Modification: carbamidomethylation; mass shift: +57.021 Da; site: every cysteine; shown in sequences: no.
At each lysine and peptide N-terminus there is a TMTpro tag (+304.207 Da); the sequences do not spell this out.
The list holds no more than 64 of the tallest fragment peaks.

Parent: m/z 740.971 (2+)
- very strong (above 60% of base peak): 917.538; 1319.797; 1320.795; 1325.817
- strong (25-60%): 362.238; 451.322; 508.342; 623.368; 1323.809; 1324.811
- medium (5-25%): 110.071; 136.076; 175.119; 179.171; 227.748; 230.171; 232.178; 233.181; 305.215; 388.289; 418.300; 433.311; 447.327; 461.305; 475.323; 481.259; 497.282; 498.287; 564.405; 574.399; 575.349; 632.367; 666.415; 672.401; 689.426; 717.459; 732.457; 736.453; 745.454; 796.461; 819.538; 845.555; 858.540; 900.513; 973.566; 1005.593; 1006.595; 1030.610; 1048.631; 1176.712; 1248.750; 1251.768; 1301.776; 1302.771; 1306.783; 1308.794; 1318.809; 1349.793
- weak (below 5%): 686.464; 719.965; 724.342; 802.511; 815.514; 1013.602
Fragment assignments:
451.32: y1+ +K
564.41: y2+ +L
418.30: b1+ +I
574.40: b2+ +R
689.43: b3+ +D
802.51: b4+ +I
917.54: b5+ +D
433.31: y1-H2O+
672.40: b3-NH3+
900.51: b5-NH3+
1013.60: b6-NH3+
732.46: prec-NH3++
305.22: cleaved tag
Shortlist:
- IRDIDLK [confident, 99%]
Matched intensity: 21% | Bond coverage: 6 of 6 | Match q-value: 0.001 | Residues the ladder does not order: none

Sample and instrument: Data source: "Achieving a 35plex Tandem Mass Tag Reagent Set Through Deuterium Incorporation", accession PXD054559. Organism: Homo sapiens. Cell lysis in 8 M urea/EPPS, reduction (TCEP), alkylation (iodoacetamide), chloroform-methanol precipitation, Lys-C/trypsin digestion, TMTpro/TMTproD labelling with bridge channel, pooling, Sep-Pak desalting; Orbitrap Exploris 480 / Eclipse LC-MS/MS. The sample: material: cells. The proteins underwent trypsin digestion. Precursor fragmentation: HCD.